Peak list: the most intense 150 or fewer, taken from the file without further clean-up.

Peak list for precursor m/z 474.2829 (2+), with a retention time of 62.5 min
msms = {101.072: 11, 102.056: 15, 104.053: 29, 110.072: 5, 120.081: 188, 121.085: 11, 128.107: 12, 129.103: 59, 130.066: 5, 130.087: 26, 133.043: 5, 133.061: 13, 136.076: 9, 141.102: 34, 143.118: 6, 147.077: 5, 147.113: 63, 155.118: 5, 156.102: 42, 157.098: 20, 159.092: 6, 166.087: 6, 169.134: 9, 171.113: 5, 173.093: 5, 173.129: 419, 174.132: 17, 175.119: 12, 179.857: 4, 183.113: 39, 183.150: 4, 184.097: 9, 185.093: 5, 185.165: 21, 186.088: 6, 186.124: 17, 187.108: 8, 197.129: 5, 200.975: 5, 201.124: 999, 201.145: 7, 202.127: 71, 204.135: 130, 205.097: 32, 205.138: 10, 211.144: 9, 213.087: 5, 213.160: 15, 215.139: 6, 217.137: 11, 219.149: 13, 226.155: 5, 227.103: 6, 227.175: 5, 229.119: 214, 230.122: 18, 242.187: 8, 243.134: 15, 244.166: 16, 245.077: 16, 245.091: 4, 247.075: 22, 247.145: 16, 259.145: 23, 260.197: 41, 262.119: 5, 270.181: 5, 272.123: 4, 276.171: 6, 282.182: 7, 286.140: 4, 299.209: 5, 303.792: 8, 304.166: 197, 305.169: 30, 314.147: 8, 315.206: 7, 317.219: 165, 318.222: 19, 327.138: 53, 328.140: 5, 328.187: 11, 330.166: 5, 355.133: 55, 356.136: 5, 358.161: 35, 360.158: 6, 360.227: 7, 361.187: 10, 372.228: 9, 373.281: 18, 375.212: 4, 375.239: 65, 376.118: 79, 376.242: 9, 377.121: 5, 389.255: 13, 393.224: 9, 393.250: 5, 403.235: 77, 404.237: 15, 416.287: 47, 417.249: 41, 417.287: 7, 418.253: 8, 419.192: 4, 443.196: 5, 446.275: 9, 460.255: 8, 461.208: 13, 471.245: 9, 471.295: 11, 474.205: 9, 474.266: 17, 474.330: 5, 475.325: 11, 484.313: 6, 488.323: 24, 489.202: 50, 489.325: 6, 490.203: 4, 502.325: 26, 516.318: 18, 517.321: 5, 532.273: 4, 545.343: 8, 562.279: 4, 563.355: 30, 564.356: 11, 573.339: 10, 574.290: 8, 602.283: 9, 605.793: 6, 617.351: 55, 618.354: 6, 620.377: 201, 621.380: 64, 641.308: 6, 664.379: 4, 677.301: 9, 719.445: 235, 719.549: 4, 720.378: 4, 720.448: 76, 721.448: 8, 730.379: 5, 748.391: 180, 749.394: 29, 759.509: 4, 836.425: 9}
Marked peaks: 147.113 y1 | 204.135 y2 | 317.219 y3 | 416.287 y4 | 563.355 y5 | 282.182 y5++ | 620.377 y6 | 719.445 y7 | 360.227 y7++ | 229.119 b2 | 328.187 b3 | 532.273 b5 | 129.103 y1-H2O | 130.087 y1-NH3 | 186.124 y2-H2O | 187.108 y2-NH3 | 299.209 y3-H2O | 201.124 a2 | 143.118 int. IG-CO | 157.098 int. VG | 171.113 int. IG | 185.165 int. IV-CO | 205.097 int. GF | 213.160 int. IV | 219.149 int. FV-CO | 247.145 int. FV | 270.181 int. IVG | 304.166 int. VGF | 403.235 int. VGFV | 417.249 int. IVGF | 120.081 imm(F) | 121.085 imm(F) iso1 | 202.127 a2 iso1 | 205.138 y2 iso1 | 230.122 b2 iso1 | 305.169 int. VGF iso1 | 318.222 y3 iso1 | 404.237 int. VGFV iso1 | 417.287 y4 iso1 | 418.253 int. IVGF iso1 | 564.356 y5 iso1 | 621.380 y6 iso1 | 720.448 y7 iso1 | 721.448 y7 iso2
Likeliest peptide: DIVGFVIGK
Reliability: 99%
Modified residues: none
Calculated mass: 946.5488 Da
Matched intensity: 62%
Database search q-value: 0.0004
From protein: Far upstream element-binding protein 3-like isoform X1 (LOC116290080, A0A6P8H924)
Position in protein: 311-319
Measured neutral mass: 946.551 Da

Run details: Sample organism: Actinia fragacea. Sample conditions: extract: SDT buffer protein extract, trypsin digest. The digest was prepared with trypsin. The instrument was Q Exactive HF, and the fragmentation method was HCD.